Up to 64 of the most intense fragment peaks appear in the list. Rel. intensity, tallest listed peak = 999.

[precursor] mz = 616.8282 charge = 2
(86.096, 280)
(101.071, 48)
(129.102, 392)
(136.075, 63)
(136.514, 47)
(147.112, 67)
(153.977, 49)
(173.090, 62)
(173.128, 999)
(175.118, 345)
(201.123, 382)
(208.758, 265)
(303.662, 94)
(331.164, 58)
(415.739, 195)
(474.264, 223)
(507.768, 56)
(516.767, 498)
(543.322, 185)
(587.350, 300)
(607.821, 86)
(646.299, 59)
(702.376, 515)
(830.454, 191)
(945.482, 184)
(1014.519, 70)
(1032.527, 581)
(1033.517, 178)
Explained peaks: immonium L/I 86.096 | a_2 173.128 | y_1 175.118 | b_2 201.123 | y_7++ 415.739 | y_4 474.264 | y_9-H2O++ 507.768 | y_9++ 516.767 | y_5 587.350 | precursor-H2O++ 607.821 | b_6 646.299 | y_6 702.376 | y_9-H2O 1014.519 | y_9 1032.527
Proposed peptide: SLSDKDLALDR
Estimated probability: 0.99
Other contenders: none in contention
Elemental formula: C51H89N15O20 | Order not shown by the fragments: S1-L2, S3-D4, A8-D10

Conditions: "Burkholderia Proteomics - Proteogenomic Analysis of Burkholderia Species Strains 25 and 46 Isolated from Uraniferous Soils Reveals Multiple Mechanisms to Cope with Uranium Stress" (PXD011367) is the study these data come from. Species of origin: Burkholderia sp. H5.7(2011). Sample conditions: strain: SRS-46; genome: SAMN08567954; material: cells; treatment: uranyl nitrate; dose: 1000 µM uranium; time: 1 day; medium: 4 M medium with 0.04% yeast extract. Proteins were proteolysed with trypsin. Which instrument? Q Exactive.